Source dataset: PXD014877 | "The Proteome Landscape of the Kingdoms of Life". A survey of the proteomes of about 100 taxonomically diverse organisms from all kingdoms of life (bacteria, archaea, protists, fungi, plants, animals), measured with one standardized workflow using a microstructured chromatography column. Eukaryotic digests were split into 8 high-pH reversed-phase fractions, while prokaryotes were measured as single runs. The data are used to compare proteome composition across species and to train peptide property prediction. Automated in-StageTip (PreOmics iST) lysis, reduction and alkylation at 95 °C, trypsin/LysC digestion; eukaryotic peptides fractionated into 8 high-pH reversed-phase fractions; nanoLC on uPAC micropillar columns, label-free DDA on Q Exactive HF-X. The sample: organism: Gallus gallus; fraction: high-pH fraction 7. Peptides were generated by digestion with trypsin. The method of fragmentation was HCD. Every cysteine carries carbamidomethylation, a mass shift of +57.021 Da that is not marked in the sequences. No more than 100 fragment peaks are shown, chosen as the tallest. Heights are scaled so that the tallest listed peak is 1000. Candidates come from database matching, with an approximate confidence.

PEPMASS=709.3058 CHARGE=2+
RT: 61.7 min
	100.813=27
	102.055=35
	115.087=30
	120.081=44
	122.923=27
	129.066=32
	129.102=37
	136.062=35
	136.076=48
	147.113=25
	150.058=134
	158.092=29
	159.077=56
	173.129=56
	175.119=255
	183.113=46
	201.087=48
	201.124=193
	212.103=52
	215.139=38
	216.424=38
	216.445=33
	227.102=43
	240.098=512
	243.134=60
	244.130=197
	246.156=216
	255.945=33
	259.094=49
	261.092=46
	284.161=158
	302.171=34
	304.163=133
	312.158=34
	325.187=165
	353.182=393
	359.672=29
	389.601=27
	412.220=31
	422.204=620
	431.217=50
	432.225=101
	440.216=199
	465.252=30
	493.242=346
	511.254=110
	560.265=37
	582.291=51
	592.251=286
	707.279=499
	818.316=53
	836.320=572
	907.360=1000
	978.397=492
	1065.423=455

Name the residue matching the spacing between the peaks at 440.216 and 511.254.
The gap is 71.038, which matches alanine (A), residue mass 71.037.

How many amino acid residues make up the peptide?
13 residues.

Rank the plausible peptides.
(-17.03)-QQLSAAEDCGEAR [very strong]

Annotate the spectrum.
102.055: imm E
158.092: y1-NH3
159.077: internal SA
173.129: internal LS-CO
175.119: y1
183.113: internal LS-H2O
201.087: internal AE
201.124: internal LS
212.103: a2
240.098: b2
246.156: y2
325.187: a3
353.182: b3
412.220: a4
422.204: b4-H2O
432.225: y4
440.216: b4
493.242: b5-H2O
511.254: b5
582.291: b6
592.251: y5
707.279: y6
818.316: y7-H2O
836.320: y7
907.360: y8
978.397: y9
1065.423: y10